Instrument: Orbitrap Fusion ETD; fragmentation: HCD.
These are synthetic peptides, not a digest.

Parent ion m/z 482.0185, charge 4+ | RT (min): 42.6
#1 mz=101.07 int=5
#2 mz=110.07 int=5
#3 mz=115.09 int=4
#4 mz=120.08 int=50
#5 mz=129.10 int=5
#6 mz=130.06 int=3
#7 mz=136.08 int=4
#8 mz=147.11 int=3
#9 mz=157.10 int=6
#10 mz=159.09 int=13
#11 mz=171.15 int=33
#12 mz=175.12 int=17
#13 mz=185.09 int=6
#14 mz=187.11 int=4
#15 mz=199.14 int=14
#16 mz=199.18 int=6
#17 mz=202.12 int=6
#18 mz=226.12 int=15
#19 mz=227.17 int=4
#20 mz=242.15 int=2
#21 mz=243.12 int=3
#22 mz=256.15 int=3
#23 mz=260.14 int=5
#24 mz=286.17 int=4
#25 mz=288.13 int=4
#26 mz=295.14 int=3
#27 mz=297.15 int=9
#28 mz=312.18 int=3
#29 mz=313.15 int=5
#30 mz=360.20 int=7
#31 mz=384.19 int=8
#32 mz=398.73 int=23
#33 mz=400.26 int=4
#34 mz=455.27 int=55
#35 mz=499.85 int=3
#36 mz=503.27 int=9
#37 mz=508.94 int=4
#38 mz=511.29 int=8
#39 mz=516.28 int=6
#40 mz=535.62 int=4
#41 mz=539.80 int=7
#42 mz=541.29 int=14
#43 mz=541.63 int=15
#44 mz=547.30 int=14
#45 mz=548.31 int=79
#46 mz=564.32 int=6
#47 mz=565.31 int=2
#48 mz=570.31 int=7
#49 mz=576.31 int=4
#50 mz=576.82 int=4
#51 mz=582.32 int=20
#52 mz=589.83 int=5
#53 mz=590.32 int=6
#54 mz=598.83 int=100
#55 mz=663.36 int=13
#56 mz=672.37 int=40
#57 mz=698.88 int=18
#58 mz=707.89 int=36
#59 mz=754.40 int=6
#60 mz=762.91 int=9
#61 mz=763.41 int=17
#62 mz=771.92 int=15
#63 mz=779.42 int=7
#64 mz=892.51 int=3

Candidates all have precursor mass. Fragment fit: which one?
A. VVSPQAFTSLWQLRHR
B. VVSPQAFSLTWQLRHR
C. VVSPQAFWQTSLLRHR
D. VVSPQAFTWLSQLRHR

Option D. In terms of matched b and y ions, the counts are 13 for A, 12 for B, 12 for C and 15 for D.

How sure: very strong
Peak annotations:
ion	m/z
y1 +R	175.12
y2 +H	312.18
y6 2+	398.73
y7 2+ +L	455.27
y8 2+ +W	548.31
y9 2+ +T	598.83
y10 2+ +F	672.37
y11 2+ +A	707.89
y12 2+ +Q	771.92
y13 3+ +P	547.30
y14 3+ +S	576.31
b2 +VV	199.14
b3 +S	286.17
b5 +PQ	511.29
b6 +A	582.32
y6-NH3	779.42
y7-NH3	892.51
y8-NH3 2+	539.80
y9-H2O 2+	589.83
y9-NH3 2+	590.32
y10-H2O 2+	663.36
y11-H2O 2+	698.88
y12-H2O 2+	762.91
y12-NH3 2+	763.41
b6-H2O	564.32
a2	171.15
internal SP-CO	157.10
internal SP	185.09
internal VS	187.11
internal PQ	226.12
internal QL	242.15
internal TW-CO	260.14
internal TW	288.13
internal SPQ-H2O	295.14
internal PQA	297.15
internal SPQ	313.15
internal SPQA	384.19
immonium Q	101.07
immonium H	110.07
immonium F	120.08
immonium W	159.09